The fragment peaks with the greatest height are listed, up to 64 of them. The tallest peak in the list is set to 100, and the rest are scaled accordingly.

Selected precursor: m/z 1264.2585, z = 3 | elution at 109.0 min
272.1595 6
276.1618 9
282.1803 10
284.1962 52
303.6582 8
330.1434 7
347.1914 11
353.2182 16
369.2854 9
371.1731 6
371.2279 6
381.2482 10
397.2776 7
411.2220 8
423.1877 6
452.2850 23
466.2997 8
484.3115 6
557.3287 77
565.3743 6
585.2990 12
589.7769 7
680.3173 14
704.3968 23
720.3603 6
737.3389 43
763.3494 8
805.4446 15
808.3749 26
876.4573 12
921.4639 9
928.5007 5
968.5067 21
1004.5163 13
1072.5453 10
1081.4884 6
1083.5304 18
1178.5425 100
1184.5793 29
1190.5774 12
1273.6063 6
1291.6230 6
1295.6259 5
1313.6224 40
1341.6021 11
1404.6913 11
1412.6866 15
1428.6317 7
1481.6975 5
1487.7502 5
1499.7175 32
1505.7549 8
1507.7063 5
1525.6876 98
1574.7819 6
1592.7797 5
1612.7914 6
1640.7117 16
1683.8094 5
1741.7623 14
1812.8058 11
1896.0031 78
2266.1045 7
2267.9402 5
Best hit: GVEHPLSGVQGETLTSWSLATDPSYPC(cam)LAGPC(cam)TFR
Match probability: 99%
Molecular formula: C166H252N44O54S2
Calculated mass: 3789.7767 Da
Precursor error: -6.1 ppm
Matched intensity: 44%
Bonds covered: 21 of 34
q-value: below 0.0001
Source protein: ATPase family AAA domain-containing protein 3B (ATAD3B, Q5T9A4)
Taxon: Homo sapiens
Neutral mass: 3789.754 Da
Annotated peaks: {"internal SLA": 272.1595, "internal PC(cam)L": 371.1731, "y10^2+": 589.7769, "y5": 680.3173, "b7": 720.3603, "y6": 737.3389, "y13^2+": 763.3494, "y7": 808.3749, "b9": 876.4573, "y8": 921.4639, "b10": 1004.5163, "y9": 1081.4884, "y10": 1178.5425, "b12": 1190.5774, "b13-18": 1273.6063, "b13": 1291.6230, "y11": 1341.6021, "b14": 1404.6913, "y12": 1428.6317, "b15-18": 1487.7502, "b15": 1505.7549, "y27^2+": 1507.7063, "y13": 1525.6876, "b16-18": 1574.7819, "b16": 1592.7797, "y14": 1640.7117, "y15": 1741.7623, "y16": 1812.8058, "b22": 2266.1045}

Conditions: Organisms in this study: Caenorhabditis elegans and Homo sapiens. The proteins underwent trypsin digestion. Acquisition: HCD on Q Exactive HF.